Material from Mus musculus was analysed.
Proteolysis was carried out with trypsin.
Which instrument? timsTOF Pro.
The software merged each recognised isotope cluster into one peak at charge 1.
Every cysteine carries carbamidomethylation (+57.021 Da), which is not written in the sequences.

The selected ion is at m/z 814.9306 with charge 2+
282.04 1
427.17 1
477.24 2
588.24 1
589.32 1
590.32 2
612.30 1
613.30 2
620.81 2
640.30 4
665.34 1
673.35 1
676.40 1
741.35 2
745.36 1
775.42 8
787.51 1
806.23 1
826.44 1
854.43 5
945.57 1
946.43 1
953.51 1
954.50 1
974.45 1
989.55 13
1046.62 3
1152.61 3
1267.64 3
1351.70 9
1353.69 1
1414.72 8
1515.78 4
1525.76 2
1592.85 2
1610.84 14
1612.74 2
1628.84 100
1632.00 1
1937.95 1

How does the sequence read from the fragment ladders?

A precursor at m/z 814.9306 with charge 2+ means a neutral mass of 1627.847 Da.

From the C-terminus, the y series, with water plus one proton (19.018) as its origin:
y? 589.32: +570.30 = a gap, left open
y? 775.42: +186.10 = tentatively S + V, order unknown
y? 989.55: +214.13 = tentatively L/I + T, order unknown
y? 1152.61: +163.06 = Y
y? 1267.64: +115.03 = D
y? 1414.72: +147.08 = F
y? 1515.78: +101.06 = T
From the last y ion to the intact peptide (MH+): 113.07 = L/I

b-ion series, N-terminus onward, starting at 1.007 (a proton):
b? 477.24: +476.23 = a gap, left open
b? 640.30: +163.06 = Y
b? 854.43: +214.13 = tentatively L/I + T, order unknown
b? 953.51: +99.08 = V
b? 1353.69: +400.18 = a gap, left open
From the final b ion to the full peptide (MH+, water subtracted): 257.15 = tentatively E + K, or R + T, order unknown

The complement of y 589.32 lies 87.03 from b 953.51: S
The complement of y 589.32 lies 313.15 from b 1353.69: a gap, left open

What the steps support is LTFDY<gap 214.13>VS<gap 313.15><gap 257.15>; they leave the rest open. Leu and Ile weigh the same, so both are written L.

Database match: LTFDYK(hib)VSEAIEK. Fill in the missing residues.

214.13: K(hib), 214.132 by calculation
313.15: EAI, 313.164 by calculation
257.15: EK, 257.138 by calculation
The whole peptide comes to 1627.835 Da, against 1627.847 measured.

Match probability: 0.90
Labelled peaks:
477.24	b4
589.32	y5
612.30	b10-NH3²⁺
620.81	b10²⁺
640.30	b5
775.42	y7
826.44	a6
854.43	b6
953.51	b7
989.55	y8
1152.61	y9
1267.64	y10
1353.69	b11
1414.72	y11
1515.78	y12
1628.84	prec